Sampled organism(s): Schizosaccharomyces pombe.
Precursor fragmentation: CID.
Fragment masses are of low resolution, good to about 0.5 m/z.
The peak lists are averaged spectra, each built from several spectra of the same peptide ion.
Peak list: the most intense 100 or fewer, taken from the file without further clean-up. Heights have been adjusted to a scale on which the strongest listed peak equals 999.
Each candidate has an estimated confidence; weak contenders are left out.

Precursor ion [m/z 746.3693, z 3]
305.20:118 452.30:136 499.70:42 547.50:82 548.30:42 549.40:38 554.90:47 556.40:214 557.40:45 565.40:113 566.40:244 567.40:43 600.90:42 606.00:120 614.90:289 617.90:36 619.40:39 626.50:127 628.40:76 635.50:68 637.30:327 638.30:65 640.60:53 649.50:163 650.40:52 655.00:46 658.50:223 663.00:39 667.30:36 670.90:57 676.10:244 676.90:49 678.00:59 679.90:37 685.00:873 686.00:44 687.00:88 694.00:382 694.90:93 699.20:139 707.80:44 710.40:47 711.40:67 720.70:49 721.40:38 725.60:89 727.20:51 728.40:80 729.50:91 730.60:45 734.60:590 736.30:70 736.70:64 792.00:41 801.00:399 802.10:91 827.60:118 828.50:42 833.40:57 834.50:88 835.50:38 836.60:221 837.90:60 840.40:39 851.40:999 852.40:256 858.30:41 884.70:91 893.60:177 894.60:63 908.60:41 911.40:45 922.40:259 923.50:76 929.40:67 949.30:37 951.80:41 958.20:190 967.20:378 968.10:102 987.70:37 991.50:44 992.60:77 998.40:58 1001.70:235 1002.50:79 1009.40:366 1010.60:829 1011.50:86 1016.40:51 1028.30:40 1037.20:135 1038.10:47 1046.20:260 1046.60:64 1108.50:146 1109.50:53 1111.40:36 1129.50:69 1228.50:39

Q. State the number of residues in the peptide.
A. Number of residues: 21.

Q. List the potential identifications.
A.
#1 EEDKNELASIVSAVDANFSAK 0.99

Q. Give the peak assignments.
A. 305.20 y3+; 452.30 y4+; 554.90 y11++; 556.40 b10-H2O++; 565.40 b10++; 566.40 y5+; 567.40 y5+ M+1; 606.00 b11-H2O++; 614.90 b11++; 637.30 y6+; 638.30 y6+ M+1; 649.50 b12-H2O++; 658.50 b12++; 685.00 b13-H2O++; 694.00 b13++; 734.60 b14-H2O++; 801.00 b15++; 827.60 b16-H2O++; 833.40 y8-H2O+; 836.60 b16++; 851.40 y8+; 852.40 y8+ M+1; 858.30 b7+; 893.60 b17++; 911.40 b8-H2O+; 922.40 y9+; 929.40 b8+; 967.20 b18++; 998.40 b9-H2O+; 1009.40 y10+; 1010.60 b19++; 1016.40 b9+; 1037.20 b20-H2O++; 1046.20 b20++; 1108.50 y11+; 1109.50 y11+ M+1; 1129.50 b10+; 1228.50 b11+

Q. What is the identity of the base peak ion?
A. m/z 851.40 = y8+; the last 8 residues (VDANFSAK), charge 1+.